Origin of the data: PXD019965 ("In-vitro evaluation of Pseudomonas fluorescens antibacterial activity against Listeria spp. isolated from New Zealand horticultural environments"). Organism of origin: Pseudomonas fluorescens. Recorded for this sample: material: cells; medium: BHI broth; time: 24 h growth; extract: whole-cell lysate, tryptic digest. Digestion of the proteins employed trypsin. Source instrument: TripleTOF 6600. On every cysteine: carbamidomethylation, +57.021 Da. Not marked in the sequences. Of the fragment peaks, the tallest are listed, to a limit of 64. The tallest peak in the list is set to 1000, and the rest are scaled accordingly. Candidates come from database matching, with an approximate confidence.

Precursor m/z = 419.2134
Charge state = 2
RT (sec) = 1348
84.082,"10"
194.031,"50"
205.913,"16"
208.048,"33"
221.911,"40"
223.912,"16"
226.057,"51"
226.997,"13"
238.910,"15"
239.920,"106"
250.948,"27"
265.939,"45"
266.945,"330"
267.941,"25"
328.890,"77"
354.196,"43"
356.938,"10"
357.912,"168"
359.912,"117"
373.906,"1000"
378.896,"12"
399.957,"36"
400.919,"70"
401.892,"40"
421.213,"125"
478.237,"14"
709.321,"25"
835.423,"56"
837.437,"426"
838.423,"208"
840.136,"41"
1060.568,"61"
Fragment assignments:
709.321	y6
84.082	Imm-K-NH3
Shortlist:
- KGFSDQR (uncertain, 60%)
Precursor neutral mass: 836.412 Da